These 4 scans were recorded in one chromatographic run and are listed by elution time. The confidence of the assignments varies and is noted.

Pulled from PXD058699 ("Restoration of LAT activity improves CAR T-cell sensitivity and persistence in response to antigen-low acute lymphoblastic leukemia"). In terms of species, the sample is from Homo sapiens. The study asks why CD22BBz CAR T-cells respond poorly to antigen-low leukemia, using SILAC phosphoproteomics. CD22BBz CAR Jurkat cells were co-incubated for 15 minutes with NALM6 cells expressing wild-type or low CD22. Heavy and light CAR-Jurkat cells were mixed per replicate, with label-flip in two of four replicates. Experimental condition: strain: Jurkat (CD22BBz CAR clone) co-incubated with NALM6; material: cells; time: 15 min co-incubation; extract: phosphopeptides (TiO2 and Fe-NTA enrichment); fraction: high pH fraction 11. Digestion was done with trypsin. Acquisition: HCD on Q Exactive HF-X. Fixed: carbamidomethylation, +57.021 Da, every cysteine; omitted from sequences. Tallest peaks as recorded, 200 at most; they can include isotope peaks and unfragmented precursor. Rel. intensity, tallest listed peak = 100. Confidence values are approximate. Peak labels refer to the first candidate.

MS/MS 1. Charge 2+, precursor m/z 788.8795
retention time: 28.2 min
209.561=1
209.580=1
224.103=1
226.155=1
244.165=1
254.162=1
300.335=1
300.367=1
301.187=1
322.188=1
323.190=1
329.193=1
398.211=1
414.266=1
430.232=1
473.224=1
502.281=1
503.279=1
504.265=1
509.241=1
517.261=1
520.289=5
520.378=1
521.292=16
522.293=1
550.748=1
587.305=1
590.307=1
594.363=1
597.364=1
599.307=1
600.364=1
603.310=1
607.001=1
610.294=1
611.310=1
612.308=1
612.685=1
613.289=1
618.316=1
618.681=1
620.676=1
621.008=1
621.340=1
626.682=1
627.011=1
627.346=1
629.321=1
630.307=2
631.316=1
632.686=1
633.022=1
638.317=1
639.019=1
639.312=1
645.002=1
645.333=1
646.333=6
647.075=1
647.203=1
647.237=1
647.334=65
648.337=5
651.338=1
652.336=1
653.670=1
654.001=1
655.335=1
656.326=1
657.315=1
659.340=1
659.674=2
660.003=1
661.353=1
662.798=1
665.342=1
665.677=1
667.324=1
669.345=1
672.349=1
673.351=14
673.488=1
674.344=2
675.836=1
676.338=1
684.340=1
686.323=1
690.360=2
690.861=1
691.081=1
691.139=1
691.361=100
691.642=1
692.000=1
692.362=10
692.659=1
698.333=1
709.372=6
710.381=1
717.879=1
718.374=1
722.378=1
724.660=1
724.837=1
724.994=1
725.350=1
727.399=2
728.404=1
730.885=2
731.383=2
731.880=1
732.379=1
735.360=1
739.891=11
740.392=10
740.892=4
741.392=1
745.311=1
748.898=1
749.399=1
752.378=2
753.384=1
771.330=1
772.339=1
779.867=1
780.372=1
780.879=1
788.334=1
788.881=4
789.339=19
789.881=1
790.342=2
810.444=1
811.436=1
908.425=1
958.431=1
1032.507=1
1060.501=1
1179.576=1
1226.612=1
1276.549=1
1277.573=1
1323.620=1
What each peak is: no assignments
Sequence: no confident match

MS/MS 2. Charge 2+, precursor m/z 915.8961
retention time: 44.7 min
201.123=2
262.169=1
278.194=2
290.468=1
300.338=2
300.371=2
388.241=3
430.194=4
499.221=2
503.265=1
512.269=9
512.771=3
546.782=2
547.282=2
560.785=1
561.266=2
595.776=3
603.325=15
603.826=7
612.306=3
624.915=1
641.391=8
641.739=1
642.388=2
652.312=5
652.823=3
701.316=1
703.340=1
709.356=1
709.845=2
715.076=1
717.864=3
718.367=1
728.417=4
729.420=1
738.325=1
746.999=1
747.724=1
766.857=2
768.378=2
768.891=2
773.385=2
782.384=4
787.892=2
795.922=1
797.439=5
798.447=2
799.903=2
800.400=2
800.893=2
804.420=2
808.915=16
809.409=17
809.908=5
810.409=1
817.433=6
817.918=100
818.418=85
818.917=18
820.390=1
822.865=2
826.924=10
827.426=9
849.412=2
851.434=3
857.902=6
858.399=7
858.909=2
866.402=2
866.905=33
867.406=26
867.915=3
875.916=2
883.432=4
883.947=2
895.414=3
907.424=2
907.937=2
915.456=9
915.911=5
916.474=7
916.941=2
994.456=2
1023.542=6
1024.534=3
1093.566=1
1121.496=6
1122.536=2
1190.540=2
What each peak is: b2 at 201.123; y3 at 388.241; b4 at 430.194; y10-98^2+ at 512.269; y10-98^2+ isotope at 512.771; y10^2+ at 561.266; y11-98^2+ at 595.776; b6-98 at 612.306; y6 at 641.391; y12-98^2+ at 652.312; b7-98 at 709.356; y7 at 728.417; y7 isotope at 729.420; y14-98^2+ at 766.857; y8-98 at 797.439; y8-98 isotope at 798.447; precursor-98^2+ at 866.905; precursor-98^2+ isotope at 867.406; precursor-98^2+ 2nd isotope at 867.915; y8 at 895.414; y10-98 at 1023.542; y10 at 1121.496; y11-98 at 1190.540
Sequence: VTNDIS[Phospho]PES[Phospho]SPGVGRR
Confidence: leaning, 65%
Also possible: VTNDIS[Phospho]PESS[Phospho]PGVGRR [doubtful, 30%]
Positional isomers that this scan does not fully resolve.

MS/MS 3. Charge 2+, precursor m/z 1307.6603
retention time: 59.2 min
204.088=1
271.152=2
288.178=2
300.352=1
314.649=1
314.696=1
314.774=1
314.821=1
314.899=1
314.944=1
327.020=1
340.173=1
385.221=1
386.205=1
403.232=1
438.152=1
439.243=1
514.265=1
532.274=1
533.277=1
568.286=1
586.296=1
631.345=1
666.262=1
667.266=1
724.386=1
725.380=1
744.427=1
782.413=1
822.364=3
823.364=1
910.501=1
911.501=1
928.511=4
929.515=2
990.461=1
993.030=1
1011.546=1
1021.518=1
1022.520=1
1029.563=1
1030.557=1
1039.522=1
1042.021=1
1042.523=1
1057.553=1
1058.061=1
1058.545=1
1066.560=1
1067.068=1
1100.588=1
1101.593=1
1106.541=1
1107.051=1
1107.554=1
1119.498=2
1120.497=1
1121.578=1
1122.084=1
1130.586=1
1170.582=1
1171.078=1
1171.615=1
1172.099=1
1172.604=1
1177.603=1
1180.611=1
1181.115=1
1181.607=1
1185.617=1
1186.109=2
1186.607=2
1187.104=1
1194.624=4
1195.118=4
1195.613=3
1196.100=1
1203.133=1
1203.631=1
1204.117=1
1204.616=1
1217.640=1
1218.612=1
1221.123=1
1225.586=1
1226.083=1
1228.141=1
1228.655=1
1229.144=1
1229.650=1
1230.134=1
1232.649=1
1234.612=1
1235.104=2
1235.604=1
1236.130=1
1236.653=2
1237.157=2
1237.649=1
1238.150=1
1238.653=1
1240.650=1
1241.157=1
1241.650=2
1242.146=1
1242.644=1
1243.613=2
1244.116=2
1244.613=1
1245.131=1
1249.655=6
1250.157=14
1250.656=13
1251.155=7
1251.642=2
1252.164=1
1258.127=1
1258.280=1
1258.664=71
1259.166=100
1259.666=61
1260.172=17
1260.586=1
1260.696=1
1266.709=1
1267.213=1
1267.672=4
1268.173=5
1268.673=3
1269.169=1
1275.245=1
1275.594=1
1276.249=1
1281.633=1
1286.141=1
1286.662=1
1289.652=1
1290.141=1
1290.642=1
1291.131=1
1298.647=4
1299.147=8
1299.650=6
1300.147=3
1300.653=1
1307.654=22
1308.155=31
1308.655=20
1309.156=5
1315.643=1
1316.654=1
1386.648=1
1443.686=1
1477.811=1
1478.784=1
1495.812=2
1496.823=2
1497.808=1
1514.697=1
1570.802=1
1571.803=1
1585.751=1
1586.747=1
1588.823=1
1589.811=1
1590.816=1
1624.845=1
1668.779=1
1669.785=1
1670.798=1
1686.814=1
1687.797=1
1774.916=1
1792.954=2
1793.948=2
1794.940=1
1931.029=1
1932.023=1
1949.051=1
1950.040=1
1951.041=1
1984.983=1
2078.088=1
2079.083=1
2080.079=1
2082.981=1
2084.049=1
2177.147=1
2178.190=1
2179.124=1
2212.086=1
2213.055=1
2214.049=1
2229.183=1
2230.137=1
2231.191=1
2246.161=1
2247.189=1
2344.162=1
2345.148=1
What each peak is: b2 at 271.152; b3-98 at 340.173; y3-18 at 385.221; y3-17 at 386.205; y3 at 403.232; b3 at 438.152; b4-98 at 439.243; y4-18 at 514.265; y4 at 532.274; y4 isotope at 533.277; b5-98 at 568.286; y5 at 631.345; b5 at 666.262; b5 isotope at 667.266; b6-98 at 724.386; y6 at 744.427; b6 at 822.364; b6 isotope at 823.364; y8-18 at 910.501; y8-18 isotope at 911.501; y8 at 928.511; y8 isotope at 929.515; b8 at 990.461; b20-98^2+ at 993.030; y9-18 at 1011.546; b9-98 at 1021.518; b9-98 isotope at 1022.520; y9 at 1029.563; b20^2+ at 1042.021; b20^2+ isotope at 1042.523; b21-98^2+ at 1057.553; b21-98^2+ isotope at 1058.061; y10 at 1100.588; y10 isotope at 1101.593; b21^2+ at 1106.541; b21^2+ isotope at 1107.051; b21^2+ 2nd isotope at 1107.554; b9 at 1119.498; b9 isotope at 1120.497; b22-98^2+ at 1121.578; b22-98^2+ isotope at 1122.084; b22^2+ at 1170.582; b22^2+ isotope at 1171.078; y23-98^2+ at 1180.611; y23-98^2+ isotope at 1181.115; y23-98^2+ 2nd isotope at 1181.607; b23-98^2+ at 1185.617; b23-98^2+ isotope at 1186.109; b23-98^2+ 2nd isotope at 1186.607; b23-98^2+ 3rd isotope at 1187.104; b11-98 at 1217.640; y12 at 1228.655; y12 isotope at 1229.650; b23^2+ at 1234.612; b23^2+ isotope at 1235.104; b23^2+ 2nd isotope at 1235.604; precursor-98^2+ at 1258.664; precursor-98^2+ isotope at 1259.166; precursor-98^2+ 2nd isotope at 1259.666; precursor-98^2+ 3rd isotope at 1260.172; precursor-18^2+ at 1298.647; precursor-17^2+ at 1299.147; precursor-17^2+ isotope at 1299.650; precursor-17^2+ 2nd isotope at 1300.147; precursor-17^2+ 3rd isotope at 1300.653; precursor^2+ at 1307.654; precursor^2+ isotope at 1308.155; precursor^2+ 2nd isotope at 1308.655; precursor^2+ 3rd isotope at 1309.156; b12 at 1386.648; b13 at 1443.686; y15-18 at 1477.811; y15-17 at 1478.784; y15 at 1495.812; y15 isotope at 1496.823; b15 at 1585.751; b15 isotope at 1586.747; b16-98 at 1588.823; y16 at 1624.845; b16-18 at 1668.779; b16-18 isotope at 1669.785; b16-18 2nd isotope at 1670.798; b16 at 1686.814; y18 at 1792.954; y18 isotope at 1793.948; y18 2nd isotope at 1794.940; y19-18 at 1931.029; y19-18 isotope at 1932.023; y19 at 1949.051; y19 isotope at 1950.040; y19 2nd isotope at 1951.041; y20 at 2078.088; y20 isotope at 2079.083; y20 2nd isotope at 2080.079; y21 at 2177.147; b21 at 2212.086; y22 at 2344.162; y22 isotope at 2345.148
Sequence: RNS[Phospho]VERPAEPVAGAATPSLVEQQK
Confidence: confident, 99%

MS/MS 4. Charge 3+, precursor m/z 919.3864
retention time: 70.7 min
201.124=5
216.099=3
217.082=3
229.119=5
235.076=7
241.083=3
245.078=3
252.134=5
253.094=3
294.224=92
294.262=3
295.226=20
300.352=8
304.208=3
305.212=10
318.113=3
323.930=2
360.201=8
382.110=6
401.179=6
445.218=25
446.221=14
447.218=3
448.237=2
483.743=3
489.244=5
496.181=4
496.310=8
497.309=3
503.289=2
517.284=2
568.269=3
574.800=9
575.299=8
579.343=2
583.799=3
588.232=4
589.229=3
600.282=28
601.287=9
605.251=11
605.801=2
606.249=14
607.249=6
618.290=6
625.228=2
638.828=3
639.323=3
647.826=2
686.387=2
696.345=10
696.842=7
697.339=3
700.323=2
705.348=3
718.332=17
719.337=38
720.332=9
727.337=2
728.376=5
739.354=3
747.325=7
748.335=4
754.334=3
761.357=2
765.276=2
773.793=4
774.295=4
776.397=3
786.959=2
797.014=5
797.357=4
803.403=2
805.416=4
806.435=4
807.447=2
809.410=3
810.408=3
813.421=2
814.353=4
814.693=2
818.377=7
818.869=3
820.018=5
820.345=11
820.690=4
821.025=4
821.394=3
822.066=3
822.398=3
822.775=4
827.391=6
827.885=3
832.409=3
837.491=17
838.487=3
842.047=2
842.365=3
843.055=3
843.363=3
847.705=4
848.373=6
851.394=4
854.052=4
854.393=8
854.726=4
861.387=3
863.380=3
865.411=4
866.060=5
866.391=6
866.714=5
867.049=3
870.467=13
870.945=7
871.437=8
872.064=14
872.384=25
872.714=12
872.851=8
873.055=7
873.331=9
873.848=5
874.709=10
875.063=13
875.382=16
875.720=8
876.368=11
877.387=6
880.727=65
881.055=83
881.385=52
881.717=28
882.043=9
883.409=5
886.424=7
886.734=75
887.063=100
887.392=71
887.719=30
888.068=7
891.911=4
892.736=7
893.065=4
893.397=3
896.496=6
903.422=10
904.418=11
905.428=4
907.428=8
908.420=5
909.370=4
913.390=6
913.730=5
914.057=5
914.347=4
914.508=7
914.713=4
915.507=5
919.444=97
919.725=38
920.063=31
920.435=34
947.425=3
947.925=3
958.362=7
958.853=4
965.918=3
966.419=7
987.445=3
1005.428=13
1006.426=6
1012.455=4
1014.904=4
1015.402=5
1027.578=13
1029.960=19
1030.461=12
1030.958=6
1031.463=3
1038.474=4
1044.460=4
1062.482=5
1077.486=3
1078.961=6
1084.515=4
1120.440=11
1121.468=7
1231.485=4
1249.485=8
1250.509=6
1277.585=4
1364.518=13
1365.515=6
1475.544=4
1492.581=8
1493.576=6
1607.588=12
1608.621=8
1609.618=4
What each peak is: b2 at 201.124; y3 at 360.201; y4 at 489.244; int HDQD at 496.181; b10-98^2+ at 583.799; y5-18 at 600.282; y5-18 isotope at 601.287; y5 at 618.290; b11-98^2+ at 647.826; b12-98^2+ at 705.348; y6 at 747.325; y6 isotope at 748.335; b12^2+ at 754.334; y19^3+ at 797.014; b14-98^2+ at 827.391; y7 at 876.368; precursor-98^3+ at 886.734; precursor-98^3+ isotope at 887.063; precursor-98^3+ 2nd isotope at 887.392; precursor-98^3+ 3rd isotope at 887.719; b15-98^2+ at 891.911; precursor-18^3+ at 913.390; precursor-18^3+ isotope at 913.730; precursor-18^3+ 2nd isotope at 914.057; b8-98 at 914.508; b8-98 isotope at 915.507; y8 at 1005.428; y8 isotope at 1006.426; y9 at 1120.440; y18^2+ at 1121.468; y10-18 at 1231.485; y10 at 1249.485; y11 at 1364.518; y11 isotope at 1365.515; y12-17 at 1475.544; y12 at 1492.581; y12 isotope at 1493.576; y13 at 1607.588
Sequence: VTS[Phospho]FRDLIHDQDEDEEEEEGQR
Confidence: fairly confident, 90%
Also possible: VT[Phospho]SFRDLIHDQDEDEEEEEGQR [doubtful, 5%]
Positional isomers that this scan does not fully resolve.